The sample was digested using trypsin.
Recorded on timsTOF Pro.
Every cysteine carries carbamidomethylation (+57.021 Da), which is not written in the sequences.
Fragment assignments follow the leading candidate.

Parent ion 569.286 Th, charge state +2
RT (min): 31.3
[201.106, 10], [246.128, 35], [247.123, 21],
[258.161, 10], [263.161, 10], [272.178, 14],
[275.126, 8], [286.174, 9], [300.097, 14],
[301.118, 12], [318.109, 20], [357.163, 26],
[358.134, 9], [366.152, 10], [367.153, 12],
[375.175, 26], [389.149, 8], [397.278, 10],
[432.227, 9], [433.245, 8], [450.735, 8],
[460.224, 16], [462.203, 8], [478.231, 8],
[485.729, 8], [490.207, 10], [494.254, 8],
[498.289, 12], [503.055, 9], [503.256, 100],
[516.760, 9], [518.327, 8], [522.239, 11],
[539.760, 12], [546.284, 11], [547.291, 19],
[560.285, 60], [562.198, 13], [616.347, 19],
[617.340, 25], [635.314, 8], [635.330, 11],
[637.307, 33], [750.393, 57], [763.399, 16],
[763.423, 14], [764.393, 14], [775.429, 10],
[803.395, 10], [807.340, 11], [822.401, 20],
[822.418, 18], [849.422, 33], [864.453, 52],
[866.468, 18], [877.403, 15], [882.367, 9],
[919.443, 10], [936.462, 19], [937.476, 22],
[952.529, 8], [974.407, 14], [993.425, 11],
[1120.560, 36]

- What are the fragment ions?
  432.227 [y4], 503.256 [y5], 616.347 [y6], 763.399 [y7], 864.453 [y8], 375.175 [b3], 522.239 [b4], 635.330 [b5], 357.163 [b3-18], 246.128 [a2], 560.285 [parent-18^2], 433.245 [internal TFIA]

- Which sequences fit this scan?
  CLTFIAAEGR (very high)

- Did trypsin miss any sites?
  No, none.